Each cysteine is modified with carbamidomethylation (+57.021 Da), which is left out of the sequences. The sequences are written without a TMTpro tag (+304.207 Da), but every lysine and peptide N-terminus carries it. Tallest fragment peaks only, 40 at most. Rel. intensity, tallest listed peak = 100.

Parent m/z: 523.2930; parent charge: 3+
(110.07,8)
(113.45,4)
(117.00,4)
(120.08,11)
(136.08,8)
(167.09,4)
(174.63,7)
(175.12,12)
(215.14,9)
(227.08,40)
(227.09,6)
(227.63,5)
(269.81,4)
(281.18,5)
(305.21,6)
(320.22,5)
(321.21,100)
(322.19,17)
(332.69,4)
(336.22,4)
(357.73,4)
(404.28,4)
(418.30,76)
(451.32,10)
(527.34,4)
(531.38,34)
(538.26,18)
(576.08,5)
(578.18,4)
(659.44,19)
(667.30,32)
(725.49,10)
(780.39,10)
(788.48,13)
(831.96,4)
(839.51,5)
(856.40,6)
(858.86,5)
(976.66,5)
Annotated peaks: y1 +R at 175.12; y2 +F at 322.19; y4 +SE at 538.26; y5 +E at 667.30; y6 +L at 780.39; b1 +I at 418.30; b2 +I at 531.38; b3 +Q at 659.44; b4 +E at 788.48; Imm-F at 120.08; tag ion at 305.21
Putative peptide: IIQELESEFR
Posterior probability: 0.99
Formula: C64[13C]7H115N15[15N]2O22
Intensity explained: 47%
Bonds covered: 8 of 9
Order not shown by the fragments: S7-E8

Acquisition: The proteins had been digested by trypsin. The instrument was Orbitrap Exploris 480. The software merged each recognised isotope cluster into one peak at charge 1.